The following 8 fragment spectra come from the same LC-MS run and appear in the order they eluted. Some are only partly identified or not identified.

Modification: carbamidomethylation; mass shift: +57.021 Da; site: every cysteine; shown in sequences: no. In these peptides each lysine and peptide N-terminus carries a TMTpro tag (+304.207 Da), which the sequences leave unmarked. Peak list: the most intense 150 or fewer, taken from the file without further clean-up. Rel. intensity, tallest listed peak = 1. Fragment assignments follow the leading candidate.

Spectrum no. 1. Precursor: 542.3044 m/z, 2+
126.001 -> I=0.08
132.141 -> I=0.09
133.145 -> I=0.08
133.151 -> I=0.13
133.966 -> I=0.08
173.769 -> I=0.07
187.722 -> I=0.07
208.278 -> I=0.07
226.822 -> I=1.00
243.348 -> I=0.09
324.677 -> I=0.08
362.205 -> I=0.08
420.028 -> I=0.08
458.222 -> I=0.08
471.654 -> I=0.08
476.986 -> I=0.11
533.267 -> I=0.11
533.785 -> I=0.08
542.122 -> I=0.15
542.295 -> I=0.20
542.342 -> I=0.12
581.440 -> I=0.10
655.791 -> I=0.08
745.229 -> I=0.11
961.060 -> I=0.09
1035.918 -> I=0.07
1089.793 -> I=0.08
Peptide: unknown

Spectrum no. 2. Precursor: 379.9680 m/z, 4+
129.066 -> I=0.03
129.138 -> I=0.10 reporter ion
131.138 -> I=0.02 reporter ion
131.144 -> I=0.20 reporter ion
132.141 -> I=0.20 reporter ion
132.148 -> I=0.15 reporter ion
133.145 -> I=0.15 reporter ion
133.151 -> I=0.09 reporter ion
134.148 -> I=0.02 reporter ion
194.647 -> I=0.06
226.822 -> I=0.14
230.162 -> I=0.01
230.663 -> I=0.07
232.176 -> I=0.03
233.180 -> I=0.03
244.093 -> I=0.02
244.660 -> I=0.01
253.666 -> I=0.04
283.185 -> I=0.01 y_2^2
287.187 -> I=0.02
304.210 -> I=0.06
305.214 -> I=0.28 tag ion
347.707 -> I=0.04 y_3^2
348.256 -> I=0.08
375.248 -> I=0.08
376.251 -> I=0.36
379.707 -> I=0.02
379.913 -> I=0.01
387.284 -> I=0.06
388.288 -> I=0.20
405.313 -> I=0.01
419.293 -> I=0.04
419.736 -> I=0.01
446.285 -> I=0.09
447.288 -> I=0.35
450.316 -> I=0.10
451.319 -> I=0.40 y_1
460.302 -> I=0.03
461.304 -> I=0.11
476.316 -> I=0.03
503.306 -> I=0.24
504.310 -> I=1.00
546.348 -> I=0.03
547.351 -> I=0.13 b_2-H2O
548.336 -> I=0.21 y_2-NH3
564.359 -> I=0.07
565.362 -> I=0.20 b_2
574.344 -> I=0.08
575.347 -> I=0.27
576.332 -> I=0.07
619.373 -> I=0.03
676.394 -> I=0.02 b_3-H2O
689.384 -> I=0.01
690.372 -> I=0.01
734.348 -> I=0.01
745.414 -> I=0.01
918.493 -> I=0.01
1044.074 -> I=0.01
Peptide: IFEEENK (favoured, 75%); or other (outside chance, 25%)

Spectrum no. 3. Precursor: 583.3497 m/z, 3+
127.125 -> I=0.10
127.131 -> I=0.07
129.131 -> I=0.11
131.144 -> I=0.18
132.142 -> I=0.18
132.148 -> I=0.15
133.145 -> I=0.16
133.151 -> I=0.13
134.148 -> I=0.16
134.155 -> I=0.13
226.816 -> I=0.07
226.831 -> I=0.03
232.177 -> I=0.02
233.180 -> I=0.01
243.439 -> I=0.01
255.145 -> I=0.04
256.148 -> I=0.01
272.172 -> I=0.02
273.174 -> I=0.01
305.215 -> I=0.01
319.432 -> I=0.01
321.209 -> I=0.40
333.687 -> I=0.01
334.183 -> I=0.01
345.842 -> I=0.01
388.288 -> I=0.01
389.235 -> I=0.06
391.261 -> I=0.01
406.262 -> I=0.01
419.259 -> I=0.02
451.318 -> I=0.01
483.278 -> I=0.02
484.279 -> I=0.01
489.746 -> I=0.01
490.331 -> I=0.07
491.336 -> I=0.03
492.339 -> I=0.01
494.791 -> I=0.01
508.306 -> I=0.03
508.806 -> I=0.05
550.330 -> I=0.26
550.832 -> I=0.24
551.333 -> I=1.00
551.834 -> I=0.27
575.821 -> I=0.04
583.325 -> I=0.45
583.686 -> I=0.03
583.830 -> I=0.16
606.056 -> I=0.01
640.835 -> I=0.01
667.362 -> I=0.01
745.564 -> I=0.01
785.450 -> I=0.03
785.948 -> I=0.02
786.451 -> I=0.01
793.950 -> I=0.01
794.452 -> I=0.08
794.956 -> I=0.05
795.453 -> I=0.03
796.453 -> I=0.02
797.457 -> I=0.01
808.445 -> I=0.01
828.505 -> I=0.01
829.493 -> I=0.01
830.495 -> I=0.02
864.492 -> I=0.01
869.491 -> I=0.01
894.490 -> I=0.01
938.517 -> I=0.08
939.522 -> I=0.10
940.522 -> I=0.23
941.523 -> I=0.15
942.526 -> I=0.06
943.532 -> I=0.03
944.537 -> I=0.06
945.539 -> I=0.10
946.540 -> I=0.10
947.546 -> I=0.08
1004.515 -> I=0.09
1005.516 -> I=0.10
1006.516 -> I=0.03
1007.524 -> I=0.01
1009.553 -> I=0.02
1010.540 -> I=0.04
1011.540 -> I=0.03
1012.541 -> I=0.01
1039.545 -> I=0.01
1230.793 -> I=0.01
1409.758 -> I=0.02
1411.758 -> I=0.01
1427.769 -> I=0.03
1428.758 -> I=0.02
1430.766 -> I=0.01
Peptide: none found

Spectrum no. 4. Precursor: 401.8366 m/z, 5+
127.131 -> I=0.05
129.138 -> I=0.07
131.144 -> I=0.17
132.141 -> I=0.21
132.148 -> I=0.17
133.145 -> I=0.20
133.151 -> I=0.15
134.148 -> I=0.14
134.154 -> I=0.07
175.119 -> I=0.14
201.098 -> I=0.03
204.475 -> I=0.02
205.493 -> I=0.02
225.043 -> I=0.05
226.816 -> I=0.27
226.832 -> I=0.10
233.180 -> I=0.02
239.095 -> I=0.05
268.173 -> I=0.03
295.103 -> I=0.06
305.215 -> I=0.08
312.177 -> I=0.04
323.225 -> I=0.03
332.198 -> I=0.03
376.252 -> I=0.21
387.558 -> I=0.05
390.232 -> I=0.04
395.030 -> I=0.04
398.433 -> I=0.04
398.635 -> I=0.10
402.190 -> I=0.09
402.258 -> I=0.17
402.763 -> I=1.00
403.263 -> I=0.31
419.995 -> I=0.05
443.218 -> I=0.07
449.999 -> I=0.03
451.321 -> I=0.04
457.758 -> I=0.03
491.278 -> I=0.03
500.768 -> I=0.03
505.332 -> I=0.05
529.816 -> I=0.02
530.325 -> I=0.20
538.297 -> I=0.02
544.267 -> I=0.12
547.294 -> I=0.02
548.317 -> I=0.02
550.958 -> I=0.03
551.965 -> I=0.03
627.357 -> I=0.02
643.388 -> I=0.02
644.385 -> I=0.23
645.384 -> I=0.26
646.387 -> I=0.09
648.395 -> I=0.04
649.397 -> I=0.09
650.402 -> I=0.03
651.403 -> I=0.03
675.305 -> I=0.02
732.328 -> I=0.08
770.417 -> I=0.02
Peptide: no peptide assigned

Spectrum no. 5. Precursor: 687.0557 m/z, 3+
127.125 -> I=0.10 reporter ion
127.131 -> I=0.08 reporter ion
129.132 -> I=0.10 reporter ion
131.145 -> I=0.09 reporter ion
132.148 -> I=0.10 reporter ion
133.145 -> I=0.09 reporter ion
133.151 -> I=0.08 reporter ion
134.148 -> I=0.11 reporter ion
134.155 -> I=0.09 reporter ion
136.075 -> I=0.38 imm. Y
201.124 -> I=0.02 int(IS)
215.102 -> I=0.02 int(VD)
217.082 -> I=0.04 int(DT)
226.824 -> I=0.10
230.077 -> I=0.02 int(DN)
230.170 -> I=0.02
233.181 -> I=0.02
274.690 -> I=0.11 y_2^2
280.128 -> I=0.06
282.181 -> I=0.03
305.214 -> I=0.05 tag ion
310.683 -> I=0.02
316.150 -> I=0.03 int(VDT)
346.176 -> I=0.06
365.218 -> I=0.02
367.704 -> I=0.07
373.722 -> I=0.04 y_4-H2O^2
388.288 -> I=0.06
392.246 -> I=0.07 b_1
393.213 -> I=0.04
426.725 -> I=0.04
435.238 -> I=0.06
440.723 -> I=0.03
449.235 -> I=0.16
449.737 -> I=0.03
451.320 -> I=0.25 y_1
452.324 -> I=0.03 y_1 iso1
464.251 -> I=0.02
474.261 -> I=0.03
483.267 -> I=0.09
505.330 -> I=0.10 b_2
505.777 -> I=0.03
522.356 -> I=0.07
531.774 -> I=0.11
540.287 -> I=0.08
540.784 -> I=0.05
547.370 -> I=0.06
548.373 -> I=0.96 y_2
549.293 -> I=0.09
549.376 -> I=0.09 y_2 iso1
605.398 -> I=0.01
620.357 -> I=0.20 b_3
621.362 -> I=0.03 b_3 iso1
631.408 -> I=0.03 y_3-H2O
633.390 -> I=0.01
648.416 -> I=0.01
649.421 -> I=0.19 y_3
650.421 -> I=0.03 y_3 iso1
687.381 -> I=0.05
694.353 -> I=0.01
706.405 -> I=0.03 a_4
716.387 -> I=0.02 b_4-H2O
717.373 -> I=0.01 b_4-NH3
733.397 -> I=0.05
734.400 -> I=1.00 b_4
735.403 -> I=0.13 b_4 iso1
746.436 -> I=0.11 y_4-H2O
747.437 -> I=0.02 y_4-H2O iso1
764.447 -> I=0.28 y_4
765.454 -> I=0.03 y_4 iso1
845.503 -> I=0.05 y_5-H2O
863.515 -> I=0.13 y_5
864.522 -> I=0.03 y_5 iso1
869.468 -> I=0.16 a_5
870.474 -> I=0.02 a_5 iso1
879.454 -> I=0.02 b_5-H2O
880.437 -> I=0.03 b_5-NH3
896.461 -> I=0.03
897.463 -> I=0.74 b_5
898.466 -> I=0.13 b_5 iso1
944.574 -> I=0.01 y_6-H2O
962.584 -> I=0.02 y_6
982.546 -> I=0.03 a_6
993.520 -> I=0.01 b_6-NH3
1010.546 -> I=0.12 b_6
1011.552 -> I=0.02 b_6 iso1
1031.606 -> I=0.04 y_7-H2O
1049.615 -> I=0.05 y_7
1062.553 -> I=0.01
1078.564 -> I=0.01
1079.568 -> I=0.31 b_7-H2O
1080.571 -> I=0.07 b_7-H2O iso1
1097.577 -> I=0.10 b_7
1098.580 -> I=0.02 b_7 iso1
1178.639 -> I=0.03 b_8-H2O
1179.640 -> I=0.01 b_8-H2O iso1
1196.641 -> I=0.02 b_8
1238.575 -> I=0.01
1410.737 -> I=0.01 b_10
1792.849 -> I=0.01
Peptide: SLDNYISVVDTPK (secure, 99%)
Precursor error: -2.0 ppm | Explained intensity: 82%

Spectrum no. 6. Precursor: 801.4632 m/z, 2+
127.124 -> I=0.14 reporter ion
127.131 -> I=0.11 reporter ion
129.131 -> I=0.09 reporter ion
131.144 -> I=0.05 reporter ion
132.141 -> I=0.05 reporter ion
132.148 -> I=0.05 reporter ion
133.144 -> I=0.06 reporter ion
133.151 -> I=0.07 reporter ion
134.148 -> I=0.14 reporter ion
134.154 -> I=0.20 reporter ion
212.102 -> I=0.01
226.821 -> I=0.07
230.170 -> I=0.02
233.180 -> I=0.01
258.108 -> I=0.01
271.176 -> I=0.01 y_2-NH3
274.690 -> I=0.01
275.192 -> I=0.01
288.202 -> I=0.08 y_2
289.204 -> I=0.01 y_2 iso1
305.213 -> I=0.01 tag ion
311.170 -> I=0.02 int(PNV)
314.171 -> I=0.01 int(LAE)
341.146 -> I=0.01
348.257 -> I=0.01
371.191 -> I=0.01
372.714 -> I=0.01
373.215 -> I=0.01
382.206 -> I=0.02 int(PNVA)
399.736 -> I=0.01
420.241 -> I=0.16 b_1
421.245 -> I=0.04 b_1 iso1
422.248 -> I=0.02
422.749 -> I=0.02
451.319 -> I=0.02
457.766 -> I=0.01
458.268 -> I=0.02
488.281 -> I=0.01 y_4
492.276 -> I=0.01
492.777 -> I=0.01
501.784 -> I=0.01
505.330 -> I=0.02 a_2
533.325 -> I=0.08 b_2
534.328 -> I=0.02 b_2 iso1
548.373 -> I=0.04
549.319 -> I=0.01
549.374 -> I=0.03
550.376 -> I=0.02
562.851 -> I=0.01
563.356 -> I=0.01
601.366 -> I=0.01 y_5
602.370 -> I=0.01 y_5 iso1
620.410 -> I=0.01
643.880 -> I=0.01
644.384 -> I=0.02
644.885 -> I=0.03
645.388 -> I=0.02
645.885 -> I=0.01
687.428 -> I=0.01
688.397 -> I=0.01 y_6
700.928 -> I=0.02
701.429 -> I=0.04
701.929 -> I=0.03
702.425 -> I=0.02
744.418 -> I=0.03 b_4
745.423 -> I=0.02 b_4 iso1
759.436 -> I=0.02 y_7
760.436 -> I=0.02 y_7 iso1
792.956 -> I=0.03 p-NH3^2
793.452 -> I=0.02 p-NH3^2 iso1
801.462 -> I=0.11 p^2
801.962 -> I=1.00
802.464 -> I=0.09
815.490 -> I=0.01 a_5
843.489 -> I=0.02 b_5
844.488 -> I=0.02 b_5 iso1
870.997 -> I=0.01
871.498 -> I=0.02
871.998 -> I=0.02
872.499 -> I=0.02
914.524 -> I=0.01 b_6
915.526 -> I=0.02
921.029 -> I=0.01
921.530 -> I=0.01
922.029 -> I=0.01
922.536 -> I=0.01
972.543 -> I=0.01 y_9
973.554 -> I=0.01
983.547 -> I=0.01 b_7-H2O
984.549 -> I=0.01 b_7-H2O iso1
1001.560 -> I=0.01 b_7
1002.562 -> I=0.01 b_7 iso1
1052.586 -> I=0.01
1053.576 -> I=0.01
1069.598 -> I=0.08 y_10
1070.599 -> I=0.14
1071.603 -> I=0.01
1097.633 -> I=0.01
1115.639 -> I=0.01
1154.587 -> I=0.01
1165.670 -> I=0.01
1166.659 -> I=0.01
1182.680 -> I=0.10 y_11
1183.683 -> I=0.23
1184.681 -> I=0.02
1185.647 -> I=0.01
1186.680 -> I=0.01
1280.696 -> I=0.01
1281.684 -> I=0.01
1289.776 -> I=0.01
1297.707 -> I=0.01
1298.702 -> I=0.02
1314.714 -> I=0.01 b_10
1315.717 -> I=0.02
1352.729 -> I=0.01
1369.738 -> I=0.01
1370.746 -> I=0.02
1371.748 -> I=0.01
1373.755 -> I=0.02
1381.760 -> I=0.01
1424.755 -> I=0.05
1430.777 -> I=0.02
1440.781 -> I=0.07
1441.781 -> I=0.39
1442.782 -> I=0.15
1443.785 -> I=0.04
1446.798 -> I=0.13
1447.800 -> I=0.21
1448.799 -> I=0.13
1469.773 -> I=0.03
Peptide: DLPNVASLAELR (secure, 99%)
Precursor error: +0.6 ppm | Explained intensity: 35%

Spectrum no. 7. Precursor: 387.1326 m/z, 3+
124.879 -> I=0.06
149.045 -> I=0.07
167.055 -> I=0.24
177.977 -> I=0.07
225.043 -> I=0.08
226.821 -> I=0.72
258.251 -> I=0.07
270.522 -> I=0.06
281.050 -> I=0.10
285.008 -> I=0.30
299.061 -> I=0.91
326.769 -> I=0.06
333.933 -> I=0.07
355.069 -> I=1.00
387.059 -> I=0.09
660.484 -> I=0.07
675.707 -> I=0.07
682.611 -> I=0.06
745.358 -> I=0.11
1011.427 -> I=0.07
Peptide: no reliable match

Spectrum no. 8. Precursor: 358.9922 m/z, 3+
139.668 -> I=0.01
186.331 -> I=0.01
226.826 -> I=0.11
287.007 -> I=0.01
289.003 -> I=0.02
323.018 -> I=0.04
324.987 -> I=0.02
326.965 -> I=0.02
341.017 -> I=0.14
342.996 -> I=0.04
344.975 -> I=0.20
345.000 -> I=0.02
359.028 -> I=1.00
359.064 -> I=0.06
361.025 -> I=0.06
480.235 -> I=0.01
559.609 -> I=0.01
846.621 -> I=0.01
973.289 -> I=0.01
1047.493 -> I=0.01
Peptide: not identified

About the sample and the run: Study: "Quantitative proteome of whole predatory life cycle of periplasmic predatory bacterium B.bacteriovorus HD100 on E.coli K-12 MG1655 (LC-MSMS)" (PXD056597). organism=Bdellovibrio bacteriovorus HD100. Experimental condition: strain: HD100 and K-12 MG1655; material: cell pellet; genotype: wild type; medium: Ca/HEPES buffer. Proteolytic enzyme: trypsin. Acquisition was done on Orbitrap Fusion Lumos.